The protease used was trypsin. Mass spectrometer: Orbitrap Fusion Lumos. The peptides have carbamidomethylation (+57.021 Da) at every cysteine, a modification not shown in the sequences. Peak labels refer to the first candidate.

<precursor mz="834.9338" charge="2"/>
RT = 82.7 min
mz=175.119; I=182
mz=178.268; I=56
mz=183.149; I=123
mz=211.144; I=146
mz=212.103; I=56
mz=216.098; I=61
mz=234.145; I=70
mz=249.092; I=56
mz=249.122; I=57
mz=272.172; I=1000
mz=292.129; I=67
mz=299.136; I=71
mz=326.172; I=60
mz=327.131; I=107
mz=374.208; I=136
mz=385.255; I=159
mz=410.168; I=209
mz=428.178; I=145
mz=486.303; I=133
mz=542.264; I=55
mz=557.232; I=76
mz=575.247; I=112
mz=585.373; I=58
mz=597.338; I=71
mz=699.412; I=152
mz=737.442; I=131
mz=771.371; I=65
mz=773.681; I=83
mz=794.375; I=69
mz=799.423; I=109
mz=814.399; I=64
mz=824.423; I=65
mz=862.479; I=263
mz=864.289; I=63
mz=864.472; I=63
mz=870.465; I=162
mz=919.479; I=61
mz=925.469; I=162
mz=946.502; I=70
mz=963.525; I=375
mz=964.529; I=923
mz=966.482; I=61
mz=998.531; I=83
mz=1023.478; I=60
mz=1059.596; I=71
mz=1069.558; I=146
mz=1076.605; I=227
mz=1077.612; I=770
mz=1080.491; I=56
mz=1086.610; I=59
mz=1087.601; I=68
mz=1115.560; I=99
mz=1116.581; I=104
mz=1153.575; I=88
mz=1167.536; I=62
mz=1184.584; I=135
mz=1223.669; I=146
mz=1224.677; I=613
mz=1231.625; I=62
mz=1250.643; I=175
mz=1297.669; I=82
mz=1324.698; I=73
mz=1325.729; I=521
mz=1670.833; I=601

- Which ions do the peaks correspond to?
  175.119 y1+; 327.131 b3-H2O+; 385.255 y3+; 428.178 b4-H2O+; 486.303 y4+; 575.247 b5-H2O+; 585.373 y5+; 699.412 y6+; 862.479 y7+; 946.502 y8-NH3+; 963.525 y8+; 1076.605 y9+; 1223.669 y10+

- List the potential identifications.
    ESQTFITYNVTPLR: almost certain, 99%

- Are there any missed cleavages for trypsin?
  No.